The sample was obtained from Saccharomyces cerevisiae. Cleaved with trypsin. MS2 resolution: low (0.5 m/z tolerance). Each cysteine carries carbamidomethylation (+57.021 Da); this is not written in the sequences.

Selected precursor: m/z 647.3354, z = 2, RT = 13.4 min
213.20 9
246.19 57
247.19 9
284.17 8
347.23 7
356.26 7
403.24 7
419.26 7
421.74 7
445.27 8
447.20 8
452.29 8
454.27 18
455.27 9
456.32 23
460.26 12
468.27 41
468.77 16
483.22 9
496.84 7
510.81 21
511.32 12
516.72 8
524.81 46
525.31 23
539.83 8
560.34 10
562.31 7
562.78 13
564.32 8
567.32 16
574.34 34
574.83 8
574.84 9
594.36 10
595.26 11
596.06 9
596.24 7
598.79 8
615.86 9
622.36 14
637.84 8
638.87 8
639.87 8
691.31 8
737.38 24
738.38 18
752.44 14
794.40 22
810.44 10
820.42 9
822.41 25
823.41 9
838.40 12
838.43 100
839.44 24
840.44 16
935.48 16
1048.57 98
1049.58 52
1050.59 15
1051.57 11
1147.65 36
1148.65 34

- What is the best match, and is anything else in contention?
  IIEEHDTPLVQ
How sure: 99%

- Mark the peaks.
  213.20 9 n/a
246.19 57 y2
247.19 9 n/a
284.17 8 n/a
347.23 7 n/a
356.26 7 b3
403.24 7 n/a
419.26 7 n/a
421.74 7 n/a
445.27 8 n/a
447.20 8 n/a
452.29 8 n/a
454.27 18 n/a
455.27 9 n/a
456.32 23 y4
460.26 12 n/a
468.27 41 b8++
468.77 16 n/a
483.22 9 n/a
496.84 7 n/a
510.81 21 n/a
511.32 12 n/a
516.72 8 n/a
524.81 46 b9++
525.31 23 n/a
539.83 8 n/a
560.34 10 n/a
562.31 7 n/a
562.78 13 n/a
564.32 8 n/a
567.32 16 n/a
574.34 34 b10++
574.83 8 n/a
574.84 9 n/a
594.36 10 a5
595.26 11 n/a
596.06 9 n/a
596.24 7 n/a
598.79 8 n/a
615.86 9 n/a
622.36 14 b5
637.84 8 n/a
638.87 8 n/a
639.87 8 n/a
691.31 8 n/a
737.38 24 b6
738.38 18 n/a
752.44 14 n/a
794.40 22 n/a
810.44 10 a7
820.42 9 b7-H2O
822.41 25 n/a
823.41 9 n/a
838.40 12 n/a
838.43 100 b7
839.44 24 b7 13C
840.44 16 n/a
935.48 16 b8
1048.57 98 b9
1049.58 52 b9 13C
1050.59 15 n/a
1051.57 11 n/a
1147.65 36 b10
1148.65 34 n/a

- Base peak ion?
  The signal at m/z 838.43 is annotated b7: the first 7 residues (IIEEHDT), charge 1+.

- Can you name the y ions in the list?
  y2 and y4.